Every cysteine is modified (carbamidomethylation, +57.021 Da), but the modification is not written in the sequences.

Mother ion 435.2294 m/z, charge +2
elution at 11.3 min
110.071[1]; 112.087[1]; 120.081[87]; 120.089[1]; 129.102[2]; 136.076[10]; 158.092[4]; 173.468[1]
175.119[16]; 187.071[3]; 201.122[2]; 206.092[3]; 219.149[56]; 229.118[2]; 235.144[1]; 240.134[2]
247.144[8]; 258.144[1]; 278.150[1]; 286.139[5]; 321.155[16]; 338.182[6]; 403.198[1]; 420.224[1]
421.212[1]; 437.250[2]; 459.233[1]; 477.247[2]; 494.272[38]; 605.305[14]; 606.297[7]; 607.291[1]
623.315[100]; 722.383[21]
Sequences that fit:
#1 FVEGVYR: 0.99
Modified residues: none
Calculated mass: 868.4443 Da
Cleavages seen: 6 of 6
Protein match: Transthyretin (Ttr, P07309)
Peak annotations: 175.119: y1 +R, 338.182: y2 +Y, 437.250: y3 +V, 494.272: y4 +G, 623.315: y5 +E, 722.383: y6 +V, 247.144: b2 +FV, 158.092: y1-NH3, 321.155: y2-NH3, 420.224: y3-NH3, 477.247: y4-NH3, 605.305: y5-H2O, 219.149: a2, 187.071: internal EG, 201.122: internal VE-CO, 229.118: internal VE, 286.139: internal VEG, 112.087: immonium R-NH3, 120.081: immonium F, 136.076: immonium Y

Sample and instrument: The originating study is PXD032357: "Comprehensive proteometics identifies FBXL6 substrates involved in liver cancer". Sample source (organism): Mus musculus. Sample details: material: liver tissue; health: normal tissue. Enzymatic digestion was performed using trypsin. Instrument: Orbitrap Fusion, HCD.